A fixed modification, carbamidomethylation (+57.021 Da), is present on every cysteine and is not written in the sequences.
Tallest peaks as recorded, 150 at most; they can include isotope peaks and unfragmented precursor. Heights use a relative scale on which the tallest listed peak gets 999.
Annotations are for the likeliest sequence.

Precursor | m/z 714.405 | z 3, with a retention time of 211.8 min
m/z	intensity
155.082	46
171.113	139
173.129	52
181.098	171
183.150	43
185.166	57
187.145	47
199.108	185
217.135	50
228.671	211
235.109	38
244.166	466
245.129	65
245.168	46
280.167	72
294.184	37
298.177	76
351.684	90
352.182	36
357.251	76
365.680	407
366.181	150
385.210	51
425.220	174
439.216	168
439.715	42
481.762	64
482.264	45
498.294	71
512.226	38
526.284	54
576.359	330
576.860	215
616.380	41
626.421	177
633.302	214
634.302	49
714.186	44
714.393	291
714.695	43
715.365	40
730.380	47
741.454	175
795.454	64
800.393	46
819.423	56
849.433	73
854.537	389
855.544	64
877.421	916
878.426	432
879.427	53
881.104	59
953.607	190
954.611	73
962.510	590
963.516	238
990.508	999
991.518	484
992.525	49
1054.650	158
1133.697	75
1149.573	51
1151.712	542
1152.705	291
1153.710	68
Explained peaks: 244.166 (y2) | 357.251 (y3) | 626.421 (y6) | 741.454 (y7) | 854.537 (y8) | 953.607 (y9) | 1054.650 (y10) | 1151.712 (y11) | 576.359 (y11++) | 633.302 (b5) | 365.680 (b6++) | 877.421 (b7) | 439.216 (b7++) | 990.508 (b8) | 1133.697 (y11-H2O) | 849.433 (a7) | 962.510 (a8) | 171.113 (internal PT-CO) | 181.098 (internal PT-H2O) | 199.108 (internal PT) | 217.135 (internal PF-CO) | 245.129 (internal PF) | 280.167 (internal PTV-H2O) | 298.177 (internal PTV) | 385.210 (internal VIDG) | 245.168 (y2 iso1) | 366.181 (b6++ iso1) | 439.715 (b7++ iso1) | 576.860 (y11++ iso1) | 634.302 (b5 iso1) | 855.544 (y8 iso1) | 878.426 (b7 iso1) | 879.427 (b7 iso2) | 954.611 (y9 iso1) | 963.516 (a8 iso1) | 991.518 (b8 iso1) | 992.525 (b8 iso2)
Sequences that fit:
1) PRESYPFLPTVIDGVLLPK: 0.99
Mods: none | Formula: C102H161N23O27 | Calculated mass: 2140.1932 Da | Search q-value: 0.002 | Source protein: Liver carboxylesterase 1 (Ces1, Q8VCC2) | Cleavage: one end was not made by the enzyme | Order not shown by the fragments: P1-Y5, G14-L16, P18-K19

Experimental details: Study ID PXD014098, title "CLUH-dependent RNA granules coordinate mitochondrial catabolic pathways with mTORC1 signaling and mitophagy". In terms of species, the sample is from Mus musculus. The study asks how the mRNA-binding protein CLUH organises mitochondrial metabolism in liver cells in response to nutrients. Label-free proteomics compared primary hepatocytes from liver-specific Cluh knockout mice and wild-type littermates, under basal glucose-rich medium and after 2 h of HBSS starvation. Protease for the digest: trypsin. Instrument: Q Exactive, HCD.